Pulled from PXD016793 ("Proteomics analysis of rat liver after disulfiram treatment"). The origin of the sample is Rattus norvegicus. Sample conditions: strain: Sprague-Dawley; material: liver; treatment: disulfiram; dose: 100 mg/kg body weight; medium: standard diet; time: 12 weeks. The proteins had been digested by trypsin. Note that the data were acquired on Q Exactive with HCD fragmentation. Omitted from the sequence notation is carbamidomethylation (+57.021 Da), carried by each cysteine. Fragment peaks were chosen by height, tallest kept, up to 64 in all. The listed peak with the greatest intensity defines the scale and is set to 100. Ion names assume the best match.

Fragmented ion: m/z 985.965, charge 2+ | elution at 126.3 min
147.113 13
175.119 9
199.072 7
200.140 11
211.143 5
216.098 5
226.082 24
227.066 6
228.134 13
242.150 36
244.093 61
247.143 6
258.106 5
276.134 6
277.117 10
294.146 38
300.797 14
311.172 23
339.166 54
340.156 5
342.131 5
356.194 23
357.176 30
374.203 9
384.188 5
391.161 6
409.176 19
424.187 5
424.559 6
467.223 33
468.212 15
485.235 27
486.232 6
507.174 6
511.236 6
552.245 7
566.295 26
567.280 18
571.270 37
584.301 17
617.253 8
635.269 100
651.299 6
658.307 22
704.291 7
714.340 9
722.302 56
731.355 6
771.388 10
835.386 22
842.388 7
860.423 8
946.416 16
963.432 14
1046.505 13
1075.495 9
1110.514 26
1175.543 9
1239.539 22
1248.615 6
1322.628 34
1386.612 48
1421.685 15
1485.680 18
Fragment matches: 147.113 is y1 +K; 294.146 is y2 +M[Oxidation]; 409.176 is y3 +D; 635.269 is y5 +PE; 722.302 is y6 +S; 835.386 is y7 +L; 963.432 is y8 +Q; 1110.514 is y9 +F; 1239.539 is y10 +E; 1386.612 is y11 +F; 1485.680 is y12 +V; 244.093 is b2 +EN; 357.176 is b3 +L; 485.235 is b4 +Q; 584.301 is b5 +V; 860.423 is b7 +FE; 1248.615 is b10 +FQL; 277.117 is y2-NH3; 391.161 is y3-H2O; 571.270 is y5-CH4SO; 617.253 is y5-H2O; 658.307 is y6-CH4SO; 704.291 is y6-H2O; 771.388 is y7-CH4SO; 946.416 is y8-NH3; 1322.628 is y11-CH4SO; 1421.685 is y12-CH4SO; 226.082 is b2-H2O; 227.066 is b2-NH3; 339.166 is b3-H2O; 340.156 is b3-NH3; 467.223 is b4-H2O; 468.212 is b4-NH3; 566.295 is b5-H2O; 567.280 is b5-NH3; 714.340 is b6-NH3; 842.388 is b7-H2O; 216.098 is a2; 200.140 is NL-CO internal; 228.134 is NL internal; 242.150 is LQ internal; 247.143 is VF internal; 276.134 is FQ internal; 342.131 is PED internal; 356.194 is NLQ internal; 424.187 is FEF internal; 552.245 is FEFQ internal
First choice: ENLQVFEFQLSPEDM[Oxidation]K with an M+1 precursor, 90%
Modifications: oxidation on M15 | Chemical formula: C87H132N20O30S | Bonds covered: 13 of 15